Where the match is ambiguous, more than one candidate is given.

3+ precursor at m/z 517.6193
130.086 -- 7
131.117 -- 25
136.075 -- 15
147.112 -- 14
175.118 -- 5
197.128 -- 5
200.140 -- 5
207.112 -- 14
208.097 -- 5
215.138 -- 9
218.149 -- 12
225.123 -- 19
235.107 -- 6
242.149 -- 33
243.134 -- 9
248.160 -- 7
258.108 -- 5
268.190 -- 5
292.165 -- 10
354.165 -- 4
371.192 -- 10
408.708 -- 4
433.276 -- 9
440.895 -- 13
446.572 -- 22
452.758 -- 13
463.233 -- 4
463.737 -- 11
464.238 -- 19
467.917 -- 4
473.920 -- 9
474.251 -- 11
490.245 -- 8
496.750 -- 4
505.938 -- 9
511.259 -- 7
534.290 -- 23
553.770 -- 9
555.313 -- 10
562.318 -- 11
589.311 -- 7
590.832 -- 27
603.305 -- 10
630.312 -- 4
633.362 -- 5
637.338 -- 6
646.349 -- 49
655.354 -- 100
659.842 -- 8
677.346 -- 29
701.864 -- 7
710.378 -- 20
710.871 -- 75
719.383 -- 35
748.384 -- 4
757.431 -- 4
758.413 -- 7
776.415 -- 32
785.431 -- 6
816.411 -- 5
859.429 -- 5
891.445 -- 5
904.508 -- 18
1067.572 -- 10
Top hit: LQELYKVDESKAK
Estimated confidence: almost certain, 99%
Chemical formula: C69H115N17O23
Bonds covered: 12 of 12
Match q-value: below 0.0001
Order taken from the database: none
Ion assignments: y1-NH3 = 130.086 | imm. Y = 136.075 | y1 = 147.112 | y2-H2O = 200.140 | internal-EL-CO = 215.138 | y2 = 218.149 | b2-NH3 = 225.123 | b2 = 242.149 | internal-EL = 243.134 | internal-QE = 258.108 | internal-YK = 292.165 | b3-NH3 = 354.165 | b3 = 371.192 | y4 = 433.276 | y8^2 = 452.758 | y9^2 = 534.290 | y5 = 562.318 | y10^2 = 590.832 | b10^2 = 603.305 | b5-NH3 = 630.312 | y11-H2O^2 = 646.349 | y11^2 = 655.354 | y6 = 677.346 | y12-H2O^2 = 710.378 | y12-NH3^2 = 710.871 | y12^2 = 719.383 | b6-NH3 = 758.413 | y7 = 776.415 | y8 = 904.508 | y9 = 1067.572

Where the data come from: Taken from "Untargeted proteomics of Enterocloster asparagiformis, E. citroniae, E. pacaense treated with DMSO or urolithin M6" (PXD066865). Recorded for this sample: material: cell lysate; treatment: vehicle (DMSO); time: 4 h. Proteolysis was carried out with trypsin. Spectra were acquired on Orbitrap Fusion.